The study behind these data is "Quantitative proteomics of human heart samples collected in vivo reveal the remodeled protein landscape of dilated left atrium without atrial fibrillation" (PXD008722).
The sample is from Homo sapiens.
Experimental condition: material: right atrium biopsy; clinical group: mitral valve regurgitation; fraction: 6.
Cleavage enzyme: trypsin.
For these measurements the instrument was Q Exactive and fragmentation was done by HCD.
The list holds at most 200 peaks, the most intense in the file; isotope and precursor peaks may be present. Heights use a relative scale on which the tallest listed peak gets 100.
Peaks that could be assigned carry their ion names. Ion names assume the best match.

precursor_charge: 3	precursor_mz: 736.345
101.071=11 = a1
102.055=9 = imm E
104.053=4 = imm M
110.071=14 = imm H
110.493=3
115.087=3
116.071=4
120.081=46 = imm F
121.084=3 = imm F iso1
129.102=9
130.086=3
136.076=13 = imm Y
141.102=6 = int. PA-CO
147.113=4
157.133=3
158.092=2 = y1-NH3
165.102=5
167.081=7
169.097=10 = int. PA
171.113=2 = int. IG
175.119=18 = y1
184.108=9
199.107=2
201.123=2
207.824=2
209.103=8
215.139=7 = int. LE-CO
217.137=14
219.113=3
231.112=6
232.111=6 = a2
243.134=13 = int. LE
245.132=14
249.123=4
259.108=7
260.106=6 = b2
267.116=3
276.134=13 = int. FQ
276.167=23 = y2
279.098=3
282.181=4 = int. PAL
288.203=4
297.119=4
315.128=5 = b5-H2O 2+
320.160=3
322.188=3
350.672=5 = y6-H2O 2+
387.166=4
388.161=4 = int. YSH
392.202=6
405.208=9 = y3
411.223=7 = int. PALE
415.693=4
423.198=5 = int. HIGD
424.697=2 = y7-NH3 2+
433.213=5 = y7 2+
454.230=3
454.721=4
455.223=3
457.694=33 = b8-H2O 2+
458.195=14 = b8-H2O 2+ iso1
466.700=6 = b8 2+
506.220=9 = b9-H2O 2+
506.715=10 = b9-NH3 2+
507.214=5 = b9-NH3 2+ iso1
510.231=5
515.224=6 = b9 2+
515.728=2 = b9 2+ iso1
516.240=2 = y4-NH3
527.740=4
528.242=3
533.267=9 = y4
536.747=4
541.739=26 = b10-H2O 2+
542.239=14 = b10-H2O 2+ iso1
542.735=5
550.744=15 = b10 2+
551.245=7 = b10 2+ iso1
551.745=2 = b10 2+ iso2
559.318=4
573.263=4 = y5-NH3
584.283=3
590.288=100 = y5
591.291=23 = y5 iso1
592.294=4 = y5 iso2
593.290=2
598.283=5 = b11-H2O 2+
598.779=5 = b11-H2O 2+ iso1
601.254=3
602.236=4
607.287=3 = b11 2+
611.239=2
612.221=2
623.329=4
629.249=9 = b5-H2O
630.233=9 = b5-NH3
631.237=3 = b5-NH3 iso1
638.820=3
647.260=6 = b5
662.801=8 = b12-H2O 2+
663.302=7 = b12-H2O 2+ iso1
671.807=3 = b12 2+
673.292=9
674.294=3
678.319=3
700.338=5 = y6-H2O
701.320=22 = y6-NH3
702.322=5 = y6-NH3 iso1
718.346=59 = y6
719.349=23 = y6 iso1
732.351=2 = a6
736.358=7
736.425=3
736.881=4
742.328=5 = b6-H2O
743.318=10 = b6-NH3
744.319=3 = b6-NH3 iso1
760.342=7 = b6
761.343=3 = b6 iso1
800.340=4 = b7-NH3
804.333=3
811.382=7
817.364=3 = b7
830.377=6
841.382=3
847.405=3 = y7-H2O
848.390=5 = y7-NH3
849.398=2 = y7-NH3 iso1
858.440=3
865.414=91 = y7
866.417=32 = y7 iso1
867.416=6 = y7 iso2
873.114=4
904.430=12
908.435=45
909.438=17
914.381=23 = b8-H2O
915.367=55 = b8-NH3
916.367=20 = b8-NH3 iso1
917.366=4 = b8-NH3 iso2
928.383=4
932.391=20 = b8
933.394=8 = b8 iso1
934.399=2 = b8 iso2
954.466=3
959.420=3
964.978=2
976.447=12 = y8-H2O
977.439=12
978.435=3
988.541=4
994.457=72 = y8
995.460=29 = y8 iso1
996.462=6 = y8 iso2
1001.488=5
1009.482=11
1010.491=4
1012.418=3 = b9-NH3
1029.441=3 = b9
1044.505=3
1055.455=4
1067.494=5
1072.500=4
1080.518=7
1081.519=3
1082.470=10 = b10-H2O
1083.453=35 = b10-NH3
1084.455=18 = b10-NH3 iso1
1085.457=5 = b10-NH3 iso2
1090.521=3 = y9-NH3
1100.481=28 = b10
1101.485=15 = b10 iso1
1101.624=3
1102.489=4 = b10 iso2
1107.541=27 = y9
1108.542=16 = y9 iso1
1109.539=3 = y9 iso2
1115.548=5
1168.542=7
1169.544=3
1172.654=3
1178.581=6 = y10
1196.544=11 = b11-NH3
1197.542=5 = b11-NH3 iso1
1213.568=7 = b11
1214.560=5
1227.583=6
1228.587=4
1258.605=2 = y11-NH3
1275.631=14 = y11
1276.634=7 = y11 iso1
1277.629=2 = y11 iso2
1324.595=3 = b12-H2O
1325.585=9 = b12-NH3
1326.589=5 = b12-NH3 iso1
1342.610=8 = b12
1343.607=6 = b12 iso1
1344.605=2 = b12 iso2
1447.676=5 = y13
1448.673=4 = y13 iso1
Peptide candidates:
- QMYSHIGDPALEFQGQETR (99%)
Elemental formula: C95H143N27O32S
Monoisotopic mass: 2206.0113 Da
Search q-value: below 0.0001
Order not shown by the fragments: Q1-M2, Y3-H5